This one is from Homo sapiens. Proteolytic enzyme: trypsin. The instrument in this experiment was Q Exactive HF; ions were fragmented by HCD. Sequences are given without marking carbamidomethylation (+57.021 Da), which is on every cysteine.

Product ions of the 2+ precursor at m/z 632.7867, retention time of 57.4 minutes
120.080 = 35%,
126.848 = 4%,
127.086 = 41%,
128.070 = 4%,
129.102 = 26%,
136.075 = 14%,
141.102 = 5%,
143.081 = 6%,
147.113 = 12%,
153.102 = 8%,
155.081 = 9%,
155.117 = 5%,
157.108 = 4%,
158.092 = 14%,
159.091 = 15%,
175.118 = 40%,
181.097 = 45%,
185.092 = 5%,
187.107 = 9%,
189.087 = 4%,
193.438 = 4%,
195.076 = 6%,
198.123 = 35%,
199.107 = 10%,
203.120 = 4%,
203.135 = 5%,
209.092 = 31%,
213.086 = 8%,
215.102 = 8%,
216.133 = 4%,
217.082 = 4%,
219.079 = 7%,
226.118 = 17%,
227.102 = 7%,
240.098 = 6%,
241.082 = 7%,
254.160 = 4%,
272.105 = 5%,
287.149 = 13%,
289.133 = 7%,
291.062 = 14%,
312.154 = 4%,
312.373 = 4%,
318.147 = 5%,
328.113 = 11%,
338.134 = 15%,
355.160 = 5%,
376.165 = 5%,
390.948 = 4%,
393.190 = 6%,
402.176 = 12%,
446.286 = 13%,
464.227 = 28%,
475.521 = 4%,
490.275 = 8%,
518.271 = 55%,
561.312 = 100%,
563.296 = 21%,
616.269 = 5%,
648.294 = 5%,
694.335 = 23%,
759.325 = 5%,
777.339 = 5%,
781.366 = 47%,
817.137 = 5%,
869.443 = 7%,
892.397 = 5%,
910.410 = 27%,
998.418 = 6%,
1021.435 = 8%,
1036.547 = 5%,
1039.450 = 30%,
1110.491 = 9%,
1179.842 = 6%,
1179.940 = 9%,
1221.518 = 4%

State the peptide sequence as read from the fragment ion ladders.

Precursor record: m/z 632.7867 | charge 2+ | neutral mass 1263.559 Da.

y ions, from the C-terminus, starting at water plus a proton (19.018):
y1 175.118: +156.100 = R
y3 393.190: +218.072 = a mass that would fit A + M(+15.99), or M + S
y4 464.227: +71.037 = A
y5 563.296: +99.069 = V
y6 694.335: +131.039 = M
y7 781.366: +87.031 = S
y8 910.410: +129.044 = E
y9 1039.450: +129.040 = E
y10 1110.491: +71.041 = A
Between the last y ion and the whole peptide (MH+): 154.08 = a mass that would fit G + P

We read the b series from the N-terminus, starting from a proton (1.007):
b 155.081: +154.074 = a mass that would fit G + P
b 226.118: +71.037 = A
b 355.160: +129.042 = E

The steps fix [154.074 Da]AEESMVA[218.072 Da]R, where a mass stands for residues that they leave open.

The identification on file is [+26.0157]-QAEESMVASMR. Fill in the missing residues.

154.074 = [+26.0157]-Q (calculated 154.074)
218.072 = SM (calculated 218.073)
Total: 1263.559 Da calculated, 1263.559 Da from the precursor.

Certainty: high
Peak labels: 175.118 y(1), 393.190 y(3), 464.227 y(4), 563.296 y(5), 694.335 y(6), 781.366 y(7), 910.410 y(8), 1039.450 y(9), 1110.491 y(10), 155.081 b(1), 226.118 b(2), 355.160 b(3), 157.108 y(1)-H2O, 158.092 y(1)-NH3, 289.133 y(2)-NH3, 376.165 y(3)-NH3, 892.397 y(8)-H2O, 1021.435 y(9)-H2O, 209.092 b(2)-NH3, 338.134 b(3)-NH3, 127.086 a(1), 198.123 a(2), 189.087 internal ES-CO, 217.082 internal ES, 219.079 internal SM, 318.147 internal SMV